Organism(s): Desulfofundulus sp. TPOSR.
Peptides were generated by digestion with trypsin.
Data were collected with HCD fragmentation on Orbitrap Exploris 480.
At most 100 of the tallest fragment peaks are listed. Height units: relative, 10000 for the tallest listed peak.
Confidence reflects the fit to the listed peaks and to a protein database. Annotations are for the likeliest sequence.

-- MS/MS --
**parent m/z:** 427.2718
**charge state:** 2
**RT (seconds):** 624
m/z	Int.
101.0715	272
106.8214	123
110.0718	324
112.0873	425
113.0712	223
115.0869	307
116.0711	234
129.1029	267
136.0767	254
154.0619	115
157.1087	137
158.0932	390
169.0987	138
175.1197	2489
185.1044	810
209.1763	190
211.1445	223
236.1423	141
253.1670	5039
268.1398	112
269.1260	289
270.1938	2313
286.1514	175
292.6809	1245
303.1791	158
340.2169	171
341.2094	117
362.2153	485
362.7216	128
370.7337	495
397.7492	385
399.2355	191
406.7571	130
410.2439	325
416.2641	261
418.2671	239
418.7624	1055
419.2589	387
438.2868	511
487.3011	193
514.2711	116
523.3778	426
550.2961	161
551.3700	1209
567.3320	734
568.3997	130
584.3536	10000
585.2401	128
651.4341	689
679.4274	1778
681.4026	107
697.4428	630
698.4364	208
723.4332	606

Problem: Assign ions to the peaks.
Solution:
175.1197,y(1)
303.1791,y(2)
416.2641,y(3)
487.3011,y(4)
584.3536,y(5)
292.6809,y(5)(2+)
370.7337,y(6)(2+)
270.1938,b(2)
438.2868,b(4)
551.3700,b(5)
679.4274,b(6)
340.2169,b(6)(2+)
157.1087,y(1)-H2O
158.0932,y(1)-NH3
286.1514,y(2)-NH3
399.2355,y(3)-NH3
567.3320,y(5)-NH3
723.4332,y(6)-NH3
362.2153,y(6)-NH3(2+)
253.1670,b(2)-NH3
523.3778,a(5)
651.4341,a(6)
418.2671,precursor-H2O(2+)
418.7624,precursor-NH3(2+)
169.0987,int PA
410.2439,int PALQ
101.0715,imm. Q
112.0873,imm. R-NH3

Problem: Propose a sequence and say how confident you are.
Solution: IRPALQR
Match confidence: probable

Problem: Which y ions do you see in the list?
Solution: y1, y2, y3, y4, y5 and y6.

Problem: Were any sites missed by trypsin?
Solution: None.

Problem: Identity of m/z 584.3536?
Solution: The peak at m/z 584.3536 is y(5): the last 5 residues (PALQR), charge 1+.